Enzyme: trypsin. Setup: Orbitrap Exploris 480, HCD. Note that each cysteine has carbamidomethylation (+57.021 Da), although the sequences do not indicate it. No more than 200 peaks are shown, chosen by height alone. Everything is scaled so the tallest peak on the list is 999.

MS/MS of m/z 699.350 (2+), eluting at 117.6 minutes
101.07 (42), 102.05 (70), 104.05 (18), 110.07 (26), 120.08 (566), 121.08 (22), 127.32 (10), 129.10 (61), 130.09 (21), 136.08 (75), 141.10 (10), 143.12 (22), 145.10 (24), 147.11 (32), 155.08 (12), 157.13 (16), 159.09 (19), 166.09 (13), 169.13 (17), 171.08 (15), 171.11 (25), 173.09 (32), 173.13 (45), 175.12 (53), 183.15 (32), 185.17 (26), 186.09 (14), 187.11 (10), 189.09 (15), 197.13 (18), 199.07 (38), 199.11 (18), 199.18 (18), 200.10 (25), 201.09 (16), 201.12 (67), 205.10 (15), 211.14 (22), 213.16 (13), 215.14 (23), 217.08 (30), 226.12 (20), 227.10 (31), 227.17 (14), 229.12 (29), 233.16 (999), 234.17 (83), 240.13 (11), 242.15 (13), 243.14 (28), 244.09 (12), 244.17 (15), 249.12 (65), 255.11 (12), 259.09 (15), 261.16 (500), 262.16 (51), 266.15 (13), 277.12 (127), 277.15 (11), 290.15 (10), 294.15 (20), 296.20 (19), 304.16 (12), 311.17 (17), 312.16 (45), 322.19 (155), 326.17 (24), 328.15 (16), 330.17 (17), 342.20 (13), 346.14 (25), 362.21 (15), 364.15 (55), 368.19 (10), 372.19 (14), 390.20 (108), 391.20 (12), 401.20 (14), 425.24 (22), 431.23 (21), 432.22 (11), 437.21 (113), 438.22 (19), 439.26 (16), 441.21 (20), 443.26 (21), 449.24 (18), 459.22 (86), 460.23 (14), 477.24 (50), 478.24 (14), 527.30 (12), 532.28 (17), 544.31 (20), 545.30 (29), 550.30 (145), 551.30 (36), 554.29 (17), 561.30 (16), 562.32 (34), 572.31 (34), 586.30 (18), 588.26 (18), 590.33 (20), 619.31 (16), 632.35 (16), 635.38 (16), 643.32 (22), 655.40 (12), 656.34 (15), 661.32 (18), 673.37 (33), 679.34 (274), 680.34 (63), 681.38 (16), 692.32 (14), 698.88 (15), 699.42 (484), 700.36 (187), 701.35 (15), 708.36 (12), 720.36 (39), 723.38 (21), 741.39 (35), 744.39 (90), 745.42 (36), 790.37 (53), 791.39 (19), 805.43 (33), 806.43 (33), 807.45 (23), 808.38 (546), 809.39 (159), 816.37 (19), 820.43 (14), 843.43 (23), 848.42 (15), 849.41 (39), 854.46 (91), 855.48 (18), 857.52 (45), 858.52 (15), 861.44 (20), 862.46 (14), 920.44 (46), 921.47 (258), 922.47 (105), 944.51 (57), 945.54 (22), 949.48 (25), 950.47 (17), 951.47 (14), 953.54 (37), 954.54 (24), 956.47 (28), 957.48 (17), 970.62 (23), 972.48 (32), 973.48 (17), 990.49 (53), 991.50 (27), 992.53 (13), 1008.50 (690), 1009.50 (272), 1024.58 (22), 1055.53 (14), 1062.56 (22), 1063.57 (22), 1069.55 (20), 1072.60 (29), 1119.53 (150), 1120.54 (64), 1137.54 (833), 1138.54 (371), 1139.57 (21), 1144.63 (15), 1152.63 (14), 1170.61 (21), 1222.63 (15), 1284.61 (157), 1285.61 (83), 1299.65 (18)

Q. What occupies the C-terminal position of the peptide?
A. It is phenylalanine (F).

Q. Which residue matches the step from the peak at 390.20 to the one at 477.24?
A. The two peaks differ by 87.04; this matches serine (S), residue mass 87.03.

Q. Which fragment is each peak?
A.
Imm-E	102.05
Imm-F	120.08
Imm-F M+1	121.08
y1	166.09
internal SL-28	173.13
internal ES-28	189.09
internal ES-18	199.07
internal SL	201.12
internal LE-28	215.14
internal ES	217.08
internal ID	229.12
a2	233.16
a2 M+1	234.17
internal LE	243.14
internal FE-28	249.12
internal EE	259.09
b2	261.16
b2 M+1	262.16
internal FE	277.12
internal ESL-18	312.16
y2	322.19
internal ESL	330.17
internal FES-18	346.14
a3	362.21
internal FES	364.15
b3	390.20
b3 M+1	391.20
y3	437.21
y3 M+1	438.22
a4	449.24
b4-18	459.22
b4	477.24
y4	550.30
y4 M+1	551.30
b5-18	572.31
y5-18	661.32
y5	679.34
y5 M+1	680.34
b6-18	701.35
y6-18	790.37
y6	808.38
y6 M+1	809.39
y7	921.47
y7 M+1	922.47
y8-18	990.49
y8	1008.50
y8 M+1	1009.50
y9-18	1119.53
y9-18 M+1	1120.54
y9	1137.54
y9 M+1	1138.54
y10	1284.61
y10 M+1	1285.61

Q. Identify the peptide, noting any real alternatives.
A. LFESLEEIDRF (99%)